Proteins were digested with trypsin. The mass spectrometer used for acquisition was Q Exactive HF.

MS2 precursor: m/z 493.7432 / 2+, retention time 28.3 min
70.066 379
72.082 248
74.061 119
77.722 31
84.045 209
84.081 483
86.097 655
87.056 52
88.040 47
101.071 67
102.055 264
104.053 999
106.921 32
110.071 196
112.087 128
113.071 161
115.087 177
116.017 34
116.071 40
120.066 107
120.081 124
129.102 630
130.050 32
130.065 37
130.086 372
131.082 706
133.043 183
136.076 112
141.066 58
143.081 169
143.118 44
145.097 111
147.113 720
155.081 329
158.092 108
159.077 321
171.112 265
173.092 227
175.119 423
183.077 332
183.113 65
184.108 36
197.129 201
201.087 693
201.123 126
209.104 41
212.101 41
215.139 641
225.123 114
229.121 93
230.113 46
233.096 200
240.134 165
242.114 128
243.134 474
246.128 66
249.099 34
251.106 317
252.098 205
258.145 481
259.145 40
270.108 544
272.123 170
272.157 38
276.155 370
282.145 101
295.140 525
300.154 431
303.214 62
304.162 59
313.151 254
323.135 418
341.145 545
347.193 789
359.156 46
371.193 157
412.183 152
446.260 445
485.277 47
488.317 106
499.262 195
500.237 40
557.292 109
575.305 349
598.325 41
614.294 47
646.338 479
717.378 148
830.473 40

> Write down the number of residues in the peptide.
10 residues in total.

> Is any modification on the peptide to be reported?
Yes. Modification entry: cyclisation to pyroglutamate on the N-terminus.

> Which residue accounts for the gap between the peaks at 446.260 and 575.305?
Observed difference: 129.045. Matching residue: glutamate (E). Residue mass: 129.043.

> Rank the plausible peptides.
[Gln->pyro-Glu]-QASAAEVAEK (near certain, 99%)

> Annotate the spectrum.
72.082 imm V
84.045 a1
84.081 imm K-NH3
101.071 imm Q
102.055 imm E
129.102 y1-H2O
130.086 y1-NH3
147.113 y1
155.081 a2
183.077 b2
212.101 internal-ASA-H2O
230.113 internal-ASA
242.114 a3
252.098 b3-H2O
258.145 y2-H2O
270.108 b3
272.123 internal-AAE
276.155 y2
282.145 internal-AEV-H2O
300.154 internal-AEV
313.151 a4
323.135 b4-H2O
341.145 b4
347.193 y3
359.156 internal-SAAE
371.193 internal-AAEV
412.183 b5
446.260 y4
557.292 y5-H2O
575.305 y5
646.338 y6
717.378 y7